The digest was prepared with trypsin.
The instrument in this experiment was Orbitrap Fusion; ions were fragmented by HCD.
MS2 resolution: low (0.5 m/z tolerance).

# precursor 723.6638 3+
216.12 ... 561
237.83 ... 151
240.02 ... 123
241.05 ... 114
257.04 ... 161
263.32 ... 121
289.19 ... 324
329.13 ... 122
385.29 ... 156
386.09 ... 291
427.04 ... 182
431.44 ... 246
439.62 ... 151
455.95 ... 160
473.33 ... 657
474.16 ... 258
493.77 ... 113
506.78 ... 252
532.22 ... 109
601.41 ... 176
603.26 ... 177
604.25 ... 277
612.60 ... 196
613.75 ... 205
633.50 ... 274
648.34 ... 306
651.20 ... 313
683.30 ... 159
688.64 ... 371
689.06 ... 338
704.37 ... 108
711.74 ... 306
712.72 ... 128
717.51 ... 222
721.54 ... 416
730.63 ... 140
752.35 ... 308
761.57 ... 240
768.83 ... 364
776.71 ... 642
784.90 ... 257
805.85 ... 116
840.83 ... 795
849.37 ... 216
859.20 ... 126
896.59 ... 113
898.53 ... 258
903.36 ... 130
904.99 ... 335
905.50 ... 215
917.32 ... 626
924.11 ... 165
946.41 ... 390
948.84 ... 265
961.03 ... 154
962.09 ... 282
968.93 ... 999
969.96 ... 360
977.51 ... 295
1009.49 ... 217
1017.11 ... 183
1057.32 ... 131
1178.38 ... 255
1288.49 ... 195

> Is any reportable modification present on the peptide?
None.

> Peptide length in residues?
Residues: 19.

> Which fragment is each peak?
y3 +AAK 289.19, y5 +PS 473.33, y6 +Q 601.41, y8 +EE 859.20, y9 +S 946.41, y13^2+ 721.54, y17^2+ 977.51, b2 +SQ 216.12, b10^2+ 612.60, b13^2+ +SEE 784.90, y5 isotope 474.16

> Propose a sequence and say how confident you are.
SQQQQQHQTESEEQPSAAK
How sure: 99%

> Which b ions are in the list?
b2, b10 and b13.